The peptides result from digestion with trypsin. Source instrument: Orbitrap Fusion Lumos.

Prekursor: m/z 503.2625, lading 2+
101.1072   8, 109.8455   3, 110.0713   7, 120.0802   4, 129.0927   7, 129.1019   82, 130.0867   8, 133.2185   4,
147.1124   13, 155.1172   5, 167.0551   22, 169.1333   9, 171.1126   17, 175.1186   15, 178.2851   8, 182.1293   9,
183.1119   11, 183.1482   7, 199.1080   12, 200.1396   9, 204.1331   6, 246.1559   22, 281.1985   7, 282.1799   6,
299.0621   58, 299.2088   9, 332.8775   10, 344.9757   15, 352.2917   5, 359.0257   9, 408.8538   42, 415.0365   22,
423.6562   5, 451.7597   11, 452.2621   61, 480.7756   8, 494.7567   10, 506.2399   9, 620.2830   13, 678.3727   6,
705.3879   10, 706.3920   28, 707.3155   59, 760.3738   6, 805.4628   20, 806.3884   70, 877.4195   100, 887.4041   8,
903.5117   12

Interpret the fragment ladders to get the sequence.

Neutral precursor mass: 1004.510 Da, from m/z 503.2625 at charge 2+.

y ladder, read from the C-terminal end, beginning with water plus a proton (19.018):
y1 175.1186: +156.1008 = R
y2 246.1559: +71.0373 = A
y4 506.2399: +260.0840 = tentatively E + M, order unknown
y5 620.2830: +114.0431 = N
y6 707.3155: +87.0325 = S
y7 806.3884: +99.0729 = V
y8 877.4195: +71.0311 = A
Going from the last y ion to the whole peptide (MH+): 128.10 = K

Starting from a proton (1.007), the b series reads from the N-terminus:
b2 200.1396: +199.1323 = tentatively A + K, order unknown
b3 299.2088: +99.0692 = V
b(n) 760.3738: +461.1650 = a gap, left open
How far from the last b ion to MH+ minus water? 227.13 = tentatively A + R, or L/I + N, or Q + V, order unknown

Result: KAVSN<260.0840>AR, incomplete where a mass is shown.

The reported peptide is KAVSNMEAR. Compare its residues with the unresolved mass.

The gap of 260.0840 is ME, calculated 260.083.
The peptide's calculated mass is 1004.507 Da.

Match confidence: very strong
Labelled peaks: 101.1072: a1, 171.1126: int(AV), 175.1186: y1, 182.1293: b2-H2O, 183.1119: b2-NH3, 200.1396: b2, 246.1559: y2, 281.1985: b3-H2O, 282.1799: b3-NH3, 299.2088: b3, 506.2399: y4, 620.2830: y5, 707.3155: y6, 760.3738: b7, 806.3884: y7, 877.4195: y8